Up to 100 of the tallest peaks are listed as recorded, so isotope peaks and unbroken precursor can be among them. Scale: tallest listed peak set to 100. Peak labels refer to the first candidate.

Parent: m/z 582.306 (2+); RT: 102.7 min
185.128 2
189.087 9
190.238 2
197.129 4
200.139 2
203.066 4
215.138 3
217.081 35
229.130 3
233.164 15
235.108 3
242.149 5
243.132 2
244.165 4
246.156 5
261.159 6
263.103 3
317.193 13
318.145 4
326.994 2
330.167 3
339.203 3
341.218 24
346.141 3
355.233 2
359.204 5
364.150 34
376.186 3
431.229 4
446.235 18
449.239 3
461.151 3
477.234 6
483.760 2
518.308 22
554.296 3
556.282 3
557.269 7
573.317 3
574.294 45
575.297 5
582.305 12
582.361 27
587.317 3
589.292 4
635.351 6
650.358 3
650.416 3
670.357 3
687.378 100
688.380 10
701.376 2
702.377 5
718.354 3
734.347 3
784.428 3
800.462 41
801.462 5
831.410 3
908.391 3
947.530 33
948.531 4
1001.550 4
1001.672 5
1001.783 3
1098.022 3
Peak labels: a2 = 189.087, b2 = 217.081, y2-17 = 229.130, int FI-28 = 233.164, int DF-28 = 235.108, int LQ = 242.149, y2 = 246.156, int FI = 261.159, int DF = 263.103, y3 = 317.193, b3-18 = 346.141, int ILQ = 355.233, b3 = 364.150, int DFI = 376.186, y4 = 446.235, a4 = 449.239, b4 = 477.234, y5-18 = 556.282, y5-17 = 557.269, y5 = 574.294, y5 M+1 = 575.297, precursor(2+) = 582.305, y6-17 = 670.357, y6 = 687.378, y6 M+1 = 688.380, y7 = 800.462, y7 M+1 = 801.462, y8 = 947.530, y8 M+1 = 948.531
Peptide: TDFILQEAAR - 99%
Modifications: none
Intensity explained: 70%
Cleavages seen: 7 of 9
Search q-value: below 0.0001
Source protein: Carboxyl-terminal protease (prc, Q8KDJ6)
Species: Chlorobaculum tepidum

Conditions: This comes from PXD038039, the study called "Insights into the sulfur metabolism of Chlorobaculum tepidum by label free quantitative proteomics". The analysed material came from Chlorobaculum tepidum TLS. The sample: material: whole cell lysate; time: 40 hours post incubation. Protease: trypsin. Acquired with HCD fragmentation.